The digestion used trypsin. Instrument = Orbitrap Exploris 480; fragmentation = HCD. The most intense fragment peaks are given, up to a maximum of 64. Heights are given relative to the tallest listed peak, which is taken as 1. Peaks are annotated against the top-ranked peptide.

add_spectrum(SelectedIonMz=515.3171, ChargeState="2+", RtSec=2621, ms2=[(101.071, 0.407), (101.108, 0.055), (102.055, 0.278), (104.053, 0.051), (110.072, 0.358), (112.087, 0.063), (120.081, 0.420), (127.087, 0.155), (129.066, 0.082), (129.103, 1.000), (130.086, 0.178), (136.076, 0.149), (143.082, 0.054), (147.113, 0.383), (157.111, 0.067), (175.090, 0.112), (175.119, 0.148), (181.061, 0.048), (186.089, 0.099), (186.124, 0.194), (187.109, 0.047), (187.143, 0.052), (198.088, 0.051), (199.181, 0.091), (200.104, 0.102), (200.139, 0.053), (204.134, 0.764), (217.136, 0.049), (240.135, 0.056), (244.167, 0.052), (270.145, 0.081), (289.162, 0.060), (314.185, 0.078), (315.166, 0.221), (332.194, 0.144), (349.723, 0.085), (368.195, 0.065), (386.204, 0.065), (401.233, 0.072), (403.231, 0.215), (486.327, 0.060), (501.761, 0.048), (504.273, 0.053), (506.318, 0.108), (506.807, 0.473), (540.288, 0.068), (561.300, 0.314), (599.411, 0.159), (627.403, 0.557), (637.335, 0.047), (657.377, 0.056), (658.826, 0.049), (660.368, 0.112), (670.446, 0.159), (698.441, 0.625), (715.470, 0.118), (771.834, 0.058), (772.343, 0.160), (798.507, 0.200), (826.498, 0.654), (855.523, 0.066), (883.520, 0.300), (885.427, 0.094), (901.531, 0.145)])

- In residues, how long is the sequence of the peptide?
  Number of residues: 9.

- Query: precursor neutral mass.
  Applying (m/z − 1.00728) × 2 yields 1028.620 Da.

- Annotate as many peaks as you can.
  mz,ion
101.071,Q immonium
101.108,K immonium
104.053,M immonium
112.087,R-NH3 immonium
129.103,y1-H2O
130.086,y1-NH3
147.113,y1
186.089,internal QG
186.124,y2-H2O
187.109,y2-NH3
200.104,internal AQ
204.134,y2
314.185,y3-H2O
315.166,y3-NH3
332.194,y3
349.723,b6++
386.204,y4-NH3
401.233,b3
403.231,y4
506.807,parent-NH3++
599.411,a5
627.403,b5
670.446,a6
698.441,b6
798.507,a7
826.498,b7
855.523,a8
883.520,b8

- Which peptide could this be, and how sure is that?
  RMIIIAQGK
How sure: almost certain, 99%
Other candidates: none close